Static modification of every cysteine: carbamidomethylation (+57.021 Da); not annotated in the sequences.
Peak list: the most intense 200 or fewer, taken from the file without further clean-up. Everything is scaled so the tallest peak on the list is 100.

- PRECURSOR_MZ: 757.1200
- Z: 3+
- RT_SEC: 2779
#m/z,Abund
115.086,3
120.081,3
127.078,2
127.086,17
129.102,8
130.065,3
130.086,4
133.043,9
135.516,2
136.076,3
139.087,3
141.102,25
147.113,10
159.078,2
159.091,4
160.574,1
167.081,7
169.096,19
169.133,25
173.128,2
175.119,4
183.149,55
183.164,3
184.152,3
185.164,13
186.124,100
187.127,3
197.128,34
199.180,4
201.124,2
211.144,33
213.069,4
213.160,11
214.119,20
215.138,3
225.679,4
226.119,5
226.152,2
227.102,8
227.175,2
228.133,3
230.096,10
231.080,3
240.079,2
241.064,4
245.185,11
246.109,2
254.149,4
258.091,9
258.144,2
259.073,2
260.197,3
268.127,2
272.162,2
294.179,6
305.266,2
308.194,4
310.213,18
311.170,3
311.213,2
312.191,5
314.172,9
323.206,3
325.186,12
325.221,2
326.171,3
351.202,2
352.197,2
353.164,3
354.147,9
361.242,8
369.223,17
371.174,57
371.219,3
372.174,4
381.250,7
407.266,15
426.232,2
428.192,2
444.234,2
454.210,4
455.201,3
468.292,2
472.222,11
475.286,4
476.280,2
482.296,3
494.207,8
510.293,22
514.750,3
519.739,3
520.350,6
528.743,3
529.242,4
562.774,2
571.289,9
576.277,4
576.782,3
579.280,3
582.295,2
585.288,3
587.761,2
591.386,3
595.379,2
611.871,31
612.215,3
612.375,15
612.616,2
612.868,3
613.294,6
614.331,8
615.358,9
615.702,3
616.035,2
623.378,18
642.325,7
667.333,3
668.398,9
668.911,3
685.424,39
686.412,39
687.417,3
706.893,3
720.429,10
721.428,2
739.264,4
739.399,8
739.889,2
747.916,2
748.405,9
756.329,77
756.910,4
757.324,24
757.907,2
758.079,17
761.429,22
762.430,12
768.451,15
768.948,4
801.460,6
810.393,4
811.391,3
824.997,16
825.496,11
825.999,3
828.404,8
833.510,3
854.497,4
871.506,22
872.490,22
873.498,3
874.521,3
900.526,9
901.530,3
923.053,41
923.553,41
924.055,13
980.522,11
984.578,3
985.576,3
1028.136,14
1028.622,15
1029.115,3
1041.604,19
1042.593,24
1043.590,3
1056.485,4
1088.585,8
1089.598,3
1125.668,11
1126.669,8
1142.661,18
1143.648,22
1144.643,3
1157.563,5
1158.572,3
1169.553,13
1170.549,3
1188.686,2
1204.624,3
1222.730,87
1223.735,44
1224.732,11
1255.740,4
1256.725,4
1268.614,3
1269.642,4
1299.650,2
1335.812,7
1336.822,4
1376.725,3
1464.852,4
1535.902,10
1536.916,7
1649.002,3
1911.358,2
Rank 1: NVPLPVIAELPPKVSVFVPPR as its M+1 isotope (prob. 0.90)
Theoretical neutral mass: 2267.3406 Da; Order taken from the database: N1-V2, S15-V16
Peaks accounted for: 186.124 a2, 1222.730 y11, 1223.735 y11 iso1, 923.553 y17++ iso1, 923.053 y17++, 611.871 y11++, 510.293 internal PVIAE, 214.119 b2, 310.213 internal VPL, 623.378 internal PVIAEL, 369.223 y3, 824.997 y15++, 407.266 internal VPLP, 612.375 y11++ iso1, 768.451 y14++, 1028.622 y9, 924.055 y17++ iso2, 1224.732 y11 iso2, 825.496 y15++ iso1, 1125.668 y10, 1535.902 y14, 314.172 internal IAE, 900.526 y8, 615.358 y5, 1126.669 y10 iso1, 1335.812 y12, 1536.916 y14 iso1, 381.250 internal PVIA, 520.350 internal PLPVI, 801.460 y7, 294.179 internal VPP, 1336.822 y12 iso1, 768.948 y14++ iso1, 175.119 y1, 308.194 internal PLP, 1464.852 y13, 323.206 internal PPK, 591.386 internal PLPVIA, 825.999 y15++ iso2, 187.127 a2 iso1, 311.170 b3, 901.530 y8 iso1, 120.081 immonium F, 874.521 y16++, 352.197 y3-NH3, 311.213 internal VPL iso1, 325.221 internal PKV, 468.292 y4
Probably mixed in: CPLTGLWPINTLK (2+, m/z 756.92): 147.113 y1, 258.091 b2, 260.197 y2, 361.242 y3, 371.174 b3, 472.222 b4, 475.286 y4, 529.242 b5, 642.325 b6, 685.424 y6, 828.404 b7, 871.506 y7, 1041.604 y9, 1142.661 y10, 1255.740 y11

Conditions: The sample was obtained from Homo sapiens. Conditions of this sample: material: urine; clinical group: healthy; extract: protein fraction (ultrafiltration retentate, digested); fraction: fraction 3-5; method: LC-MS/MS, Q Exactive. For these spectra the fragmentation method was HCD.